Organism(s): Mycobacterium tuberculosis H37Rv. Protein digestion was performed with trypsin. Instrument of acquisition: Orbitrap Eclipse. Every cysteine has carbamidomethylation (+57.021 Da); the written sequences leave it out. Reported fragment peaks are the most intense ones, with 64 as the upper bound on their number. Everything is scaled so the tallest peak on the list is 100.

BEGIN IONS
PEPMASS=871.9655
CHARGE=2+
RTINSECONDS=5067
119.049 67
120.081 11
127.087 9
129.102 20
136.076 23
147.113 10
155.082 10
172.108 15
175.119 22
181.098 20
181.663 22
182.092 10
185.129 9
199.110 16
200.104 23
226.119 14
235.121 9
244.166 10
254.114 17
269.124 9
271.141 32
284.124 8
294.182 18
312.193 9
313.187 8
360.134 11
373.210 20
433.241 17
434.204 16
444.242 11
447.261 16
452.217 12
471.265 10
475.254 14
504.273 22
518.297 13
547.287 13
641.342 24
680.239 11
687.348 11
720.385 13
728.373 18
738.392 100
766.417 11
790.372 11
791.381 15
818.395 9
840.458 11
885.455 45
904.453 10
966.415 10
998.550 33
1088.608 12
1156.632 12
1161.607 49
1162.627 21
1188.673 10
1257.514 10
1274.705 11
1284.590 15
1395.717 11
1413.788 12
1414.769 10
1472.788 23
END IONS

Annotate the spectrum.
y8 738.392
y11 1161.607
y9 885.455
y10 998.550
b3 271.141
y7 641.342
y14 1472.788
b2 200.104
immonium Y 136.076
y6 504.273
internal-PT-H2O 181.098
y1-H2O 129.102
internal-PTL-H2O 294.182
b7-NH3 728.373
y5 433.241
b3-NH3 254.114
internal-PT 199.110
a2 172.108
internal-PTLY 475.254
y8-H2O 720.385
b5-NH3 452.217
y12 1274.705
b8-H2O 840.458
immonium F 120.081
y1 147.113
b2-H2O 182.092
internal-PH 235.121
internal-PTL 312.193

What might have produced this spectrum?
* QAAPTLYIFPHAGGTAK [confident]

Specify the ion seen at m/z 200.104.
The peak at m/z 200.104 is the ion b2, which here means the first 2 residues (QA), charge 1+.